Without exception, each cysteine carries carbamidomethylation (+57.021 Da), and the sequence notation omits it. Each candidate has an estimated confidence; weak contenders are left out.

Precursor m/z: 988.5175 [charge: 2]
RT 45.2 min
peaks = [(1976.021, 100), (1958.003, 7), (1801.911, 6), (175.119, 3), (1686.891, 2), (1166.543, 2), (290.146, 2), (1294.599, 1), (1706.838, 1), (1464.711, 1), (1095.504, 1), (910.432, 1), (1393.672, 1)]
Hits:
1. IRELAVQAANGIYSAEDR (prob. 50%)
2. LRELAVQAANGIYSAEDR (prob. 50%)
Fragment matches for the first candidate: [(1976.021, "prec"), (1801.911, "b17"), (175.119, "y1"), (1686.891, "b16"), (1166.543, "y11"), (290.146, "y2"), (1294.599, "y12"), (1706.838, "y16"), (1464.711, "y14"), (1095.504, "y10"), (910.432, "y8"), (1393.672, "y13")]

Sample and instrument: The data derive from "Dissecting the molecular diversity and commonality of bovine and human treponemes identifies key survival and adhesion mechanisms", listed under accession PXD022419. Sample details: organism: Treponema phagedenis; material: cell pellet. The protease used was trypsin. Note that the instrument was Q Exactive.